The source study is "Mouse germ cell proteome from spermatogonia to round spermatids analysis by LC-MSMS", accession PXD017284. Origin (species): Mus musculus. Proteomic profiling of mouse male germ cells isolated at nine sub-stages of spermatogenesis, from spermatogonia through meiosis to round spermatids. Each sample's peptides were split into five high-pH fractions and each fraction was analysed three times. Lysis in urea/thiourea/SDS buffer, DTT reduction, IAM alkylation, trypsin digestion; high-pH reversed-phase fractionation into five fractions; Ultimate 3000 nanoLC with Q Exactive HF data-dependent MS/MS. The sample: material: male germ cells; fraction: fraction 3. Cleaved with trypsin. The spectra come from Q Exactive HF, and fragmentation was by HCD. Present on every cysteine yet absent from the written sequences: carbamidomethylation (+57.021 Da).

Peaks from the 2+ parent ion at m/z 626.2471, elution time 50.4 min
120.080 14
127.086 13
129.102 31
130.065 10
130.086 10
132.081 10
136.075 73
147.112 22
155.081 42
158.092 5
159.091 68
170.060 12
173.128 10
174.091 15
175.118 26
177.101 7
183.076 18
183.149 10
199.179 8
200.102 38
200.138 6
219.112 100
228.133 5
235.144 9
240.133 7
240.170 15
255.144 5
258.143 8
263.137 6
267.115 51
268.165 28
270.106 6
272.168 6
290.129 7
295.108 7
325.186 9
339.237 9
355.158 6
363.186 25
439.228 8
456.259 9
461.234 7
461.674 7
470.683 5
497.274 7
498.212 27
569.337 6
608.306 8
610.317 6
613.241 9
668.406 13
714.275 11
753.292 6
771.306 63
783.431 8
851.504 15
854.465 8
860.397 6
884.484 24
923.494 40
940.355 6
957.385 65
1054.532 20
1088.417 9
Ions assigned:
136.075 → immonium Y
158.092 → y1-NH3
159.091 → immonium W
175.118 → y1
267.115 → a2
295.108 → b2
470.683 → y7-NH3^2
498.212 → y3
613.241 → y4
714.275 → y5
753.292 → y6-H2O
771.306 → y6
940.355 → y7-NH3
957.385 → y7
1088.417 → y8
Peptide: YMWGTDCYR (0.99)
Mass error: -4.2 ppm; Bonds covered: 7 of 8; Protein: Ubiquitin conjugation factor E4 A (Ube4a, E9Q735); Residues whose order the peaks leave open: C7-Y8